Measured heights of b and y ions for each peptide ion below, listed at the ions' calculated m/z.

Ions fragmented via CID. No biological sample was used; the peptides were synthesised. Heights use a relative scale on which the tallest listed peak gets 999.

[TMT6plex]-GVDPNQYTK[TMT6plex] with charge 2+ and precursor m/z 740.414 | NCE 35
287.1917 30 b1
376.2757 30 y1
386.2601 50 b2
477.3234 50 y2
501.2870 969 b3
640.3867 40 y3
712.3827 30 b5
768.4453 20 y4
840.4413 30 b6
882.4882 10 y5
979.5410 999 y6
1003.5046 20 b7
1094.5680 40 y7
1104.5522 20 b8

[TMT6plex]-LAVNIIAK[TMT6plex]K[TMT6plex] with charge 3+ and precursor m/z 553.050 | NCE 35
188.6415 89 y1²⁺
343.2543 492 b1
367.2704 89 y2²⁺
376.2757 716 y1
402.7890 388 y3²⁺
414.2914 432 b2
459.3311 760 y4²⁺
513.3598 313 b3
515.8730 209 y5²⁺
572.8945 701 y6²⁺
622.4288 805 y7²⁺
627.4027 626 b4
641.4366 313 b8²⁺
657.9473 999 y8²⁺
733.5336 239 y2
740.4868 492 b5
804.5707 522 y3
853.5709 149 b6
917.6548 194 y4
924.6080 60 b7
1144.7819 45 y6

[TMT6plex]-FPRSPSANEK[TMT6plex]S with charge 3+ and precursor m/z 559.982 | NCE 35
315.6999 411 b3²⁺
359.2159 235 b4²⁺
377.2386 470 b1
451.2583 118 b6²⁺
463.3078 588 y2
474.2914 59 b2
481.2612 118 y7²⁺
486.7769 88 b7²⁺
524.7772 529 y8²⁺
543.7983 382 b8²⁺
592.3503 206 y3
602.8278 59 y9²⁺
608.3196 353 b9²⁺
630.3925 59 b3
651.3542 999 y10²⁺
706.3933 353 y4
717.4245 118 b4
777.4304 235 y5
864.4624 88 y6
961.5152 264 y7
1048.5472 88 y8
1215.6320 646 b9

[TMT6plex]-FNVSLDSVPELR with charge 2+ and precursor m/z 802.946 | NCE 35
288.2030 250 y2
377.2386 100 b1
491.2816 190 b2
514.2984 150 y4
590.3500 160 b3
613.3668 30 y5
677.3820 130 b4
700.3988 999 y6
790.4661 50 b5
815.4258 60 y7
905.4930 889 b6
928.5098 60 y8
992.5250 160 b7
1015.5419 240 y9
1091.5934 260 b8
1114.6102 80 y10
1228.6532 150 y11
1317.6888 190 b10
1430.7728 50 b11

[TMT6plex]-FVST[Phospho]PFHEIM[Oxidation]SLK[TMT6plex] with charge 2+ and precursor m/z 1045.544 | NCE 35
376.2757 90 y1
377.2386 80 b1
476.3070 120 b2
483.2806 20 y6²⁺
489.3598 40 y2
563.3391 300 b3
576.3918 30 y3
627.7915 130 b8²⁺
684.3336 10 b9²⁺
723.4272 30 y4
744.3531 20 b4
764.3776 10 y10²⁺
801.3672 10 b11²⁺
836.5113 40 y5
841.4058 10 b5
857.9093 180 b12²⁺
965.5539 999 y6
988.4742 809 b6
1102.6128 50 y7
1125.5332 30 b7
1249.6812 10 y8
1254.5758 30 b8
1346.7340 430 y9
1367.6598 30 b9
1614.7800 30 y11
1713.8484 20 y12
1714.8113 40 b12

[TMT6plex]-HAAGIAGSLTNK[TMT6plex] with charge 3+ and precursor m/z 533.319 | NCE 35
283.6660 20 b4²⁺
296.1868 40 y3²⁺
340.2081 290 b5²⁺
352.7289 40 y4²⁺
367.2291 20 b1
375.7266 220 b6²⁺
376.2757 400 y1
396.2448 30 y5²⁺
404.2374 170 b7²⁺
424.7556 70 y6²⁺
438.2662 20 b2
447.7534 260 b8²⁺
460.2741 40 y7²⁺
490.3187 759 y2
504.2954 659 b9²⁺
509.3033 130 b3
516.8162 120 y8²⁺
545.3269 20 y9²⁺
554.8193 649 b10²⁺
566.3248 40 b4
580.8455 20 y10²⁺
591.3663 999 y3
611.8407 380 b11²⁺
616.3640 20 y11²⁺
679.4089 100 b5
704.4504 80 y4
750.4460 110 b6
791.4824 30 y5
807.4675 60 b7
848.5039 60 y6
894.4995 60 b8
919.5410 50 y7
1007.5836 10 b9

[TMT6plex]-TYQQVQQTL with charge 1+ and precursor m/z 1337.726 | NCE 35
494.2812 80 b2
622.3398 260 b3
750.3984 729 b4
849.4668 859 b5
977.5254 799 b6
1007.5156 20 y8
1105.5840 999 b7
1206.6316 759 b8

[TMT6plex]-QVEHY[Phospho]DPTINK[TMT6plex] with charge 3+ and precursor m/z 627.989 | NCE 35
358.2288 20 b1
362.2030 70 b4²⁺
376.2757 70 y1
401.2552 100 y5²⁺
457.2972 20 b2
458.7687 10 y6²⁺
483.7178 70 b5²⁺
490.3187 220 y2
541.2313 999 b6²⁺
580.2835 10 y7²⁺
586.3398 80 b3
589.7577 110 b7²⁺
603.4027 140 y3
640.2815 70 b8²⁺
648.8130 10 y8²⁺
696.8235 30 b9²⁺
704.4504 50 y4
723.3987 40 b4
753.8450 50 b10²⁺
762.8685 30 y10²⁺
801.5032 360 y5
916.5301 30 y6
966.4283 10 b5
1081.4553 80 b6

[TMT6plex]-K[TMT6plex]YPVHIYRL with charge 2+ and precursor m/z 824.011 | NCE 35
288.2030 20 y2
451.2664 180 y3
473.8099 130 b4²⁺
542.3394 689 b5²⁺
564.3504 90 y4
587.4281 749 b1
598.8814 589 b6²⁺
680.4131 500 b7²⁺
701.4093 420 y5
750.4915 769 b2
758.4636 999 b8²⁺
800.4777 100 y6
847.5442 40 b3
897.5305 669 y7
946.6126 270 b4
1060.5939 629 y8
1083.6715 200 b5
1196.7556 120 b6
1359.8190 110 b7

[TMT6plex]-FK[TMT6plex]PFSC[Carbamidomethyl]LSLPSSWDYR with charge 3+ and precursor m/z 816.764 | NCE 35
338.1823 460 y2
367.7519 70 b2²⁺
377.2386 50 b1
453.2092 10 y3
455.7063 30 y7²⁺
489.8125 50 b4²⁺
512.2484 10 y8²⁺
533.3285 40 b5²⁺
555.7643 20 y9²⁺
613.3438 230 b6²⁺
639.2885 20 y4
669.8859 250 b7²⁺
692.3217 20 y11²⁺
713.4019 609 b8²⁺
726.3206 40 y5
734.4965 100 b2
735.8377 40 y12²⁺
769.9439 480 b9²⁺
809.3719 10 y13²⁺
831.5493 20 b3
857.8983 10 y14²⁺
861.9863 40 b11²⁺
905.5023 40 b12²⁺
910.4053 599 y7
978.6177 20 b4
998.5420 20 b13²⁺
1023.4894 80 y8
1036.5272 80 y15²⁺
1056.0554 999 b14²⁺
1065.6498 20 b5
1110.5215 200 y9
1137.5872 60 b15²⁺
1223.6055 30 y10
1225.6804 20 b6
1338.7644 30 b7
1383.6361 20 y11
1425.7965 30 b8
1470.6682 10 y12
1538.8805 110 b9
1714.7894 20 y14

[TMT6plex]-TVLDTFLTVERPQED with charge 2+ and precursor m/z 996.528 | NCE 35
331.2179 80 b1
430.2863 140 b2
488.1987 120 y4
543.3704 90 b3
644.2998 290 y5
658.3973 869 b4
752.9323 140 b11²⁺
759.4450 180 b5
773.3424 200 y6
801.4587 40 b12²⁺
831.4227 170 y14²⁺
865.4879 360 b13²⁺
872.4108 190 y7
906.5134 290 b6
930.0092 909 b14²⁺
973.4585 220 y8
1019.5975 170 b7
1086.5426 250 y9
1120.6451 110 b8
1219.7135 40 b9
1233.6110 290 y10
1334.6587 999 y11
1348.7561 200 b10
1449.6857 190 y12
1504.8573 100 b11
1562.7697 230 y13
1661.8381 110 y14

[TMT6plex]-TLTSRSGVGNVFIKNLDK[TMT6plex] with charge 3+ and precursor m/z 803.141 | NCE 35
331.2179 30 b1
359.7185 40 y4²⁺
376.2757 999 y1
444.3019 20 b2
491.3027 210 y2
516.3060 10 b8²⁺
544.8167 10 b9²⁺
603.3764 10 y8²⁺
632.3817 10 b4
660.3979 10 y9²⁺
688.9086 320 y10²⁺
718.4297 80 y4
724.9066 120 b12²⁺
738.4428 30 y11²⁺
781.4486 40 b13²⁺
788.4828 410 b5
810.4695 10 y13²⁺
845.4961 120 b14²⁺
846.5247 30 y5
888.5201 10 y14²⁺
902.5176 170 b15²⁺
959.0596 220 b16²⁺
959.6087 70 y6
1016.5731 160 b17²⁺
1031.6046 50 b8
1088.6261 30 b9
1205.7455 180 y8
1376.8099 70 y10
1448.8059 370 b12

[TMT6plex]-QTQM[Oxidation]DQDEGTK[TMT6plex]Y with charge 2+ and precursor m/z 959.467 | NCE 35
358.2288 143 b1
459.2765 71 b2
539.3391 153 y2
587.3350 133 b3
640.3867 41 y3
697.4082 438 y4
730.3323 31 y10²⁺
734.3704 41 b4
780.8561 10 y11²⁺
826.4508 999 y5
849.3974 673 b5
868.9299 387 b11²⁺
941.4777 316 y6
977.4559 41 b6
1069.5364 785 y7
1092.4829 581 b7
1184.5632 122 y8
1221.5255 204 b8
1278.5470 20 b9
1331.5986 51 y9
1379.5946 51 b10
1459.6572 31 y10
1560.7050 122 y11